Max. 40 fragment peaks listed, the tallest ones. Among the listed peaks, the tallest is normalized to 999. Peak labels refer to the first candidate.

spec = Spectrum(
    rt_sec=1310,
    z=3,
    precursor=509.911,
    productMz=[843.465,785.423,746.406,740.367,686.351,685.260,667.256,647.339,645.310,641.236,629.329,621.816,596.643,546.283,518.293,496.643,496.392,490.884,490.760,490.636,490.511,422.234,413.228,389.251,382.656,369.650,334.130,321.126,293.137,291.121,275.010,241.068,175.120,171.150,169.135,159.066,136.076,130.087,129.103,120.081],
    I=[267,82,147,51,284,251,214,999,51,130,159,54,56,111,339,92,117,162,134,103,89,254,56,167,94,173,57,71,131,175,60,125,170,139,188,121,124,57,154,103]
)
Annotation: y1 at 175.120; y3 at 389.251; y4 at 518.293; y5 at 647.339; y6 at 746.406; y7 at 843.465; y7++ at 422.234; b6 at 685.260; y5-H2O at 629.329; y7-H2O++ at 413.228; b6-H2O at 667.256; b6-H2O++ at 334.130; b7-H2O++ at 382.656
Putative peptide: M(+15.99)PDHSTPVEETLR
Assignment confidence: almost certain, 99%
Alternative assignments: none
Modifications: oxidation on M1
Calculated mass: 1526.7035 Da
Matched intensity: 50%
Bonds covered: 6 of 12
Protein: Aldo-keto reductase family 7 member A3 (AKR7A3, O95154)
Taxon: Homo sapiens
Measured neutral mass: 1526.711 Da
Stretches of unproven order: M1-T6, T11-L12

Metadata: Source organism: Homo sapiens. Fragmentation mode: HCD.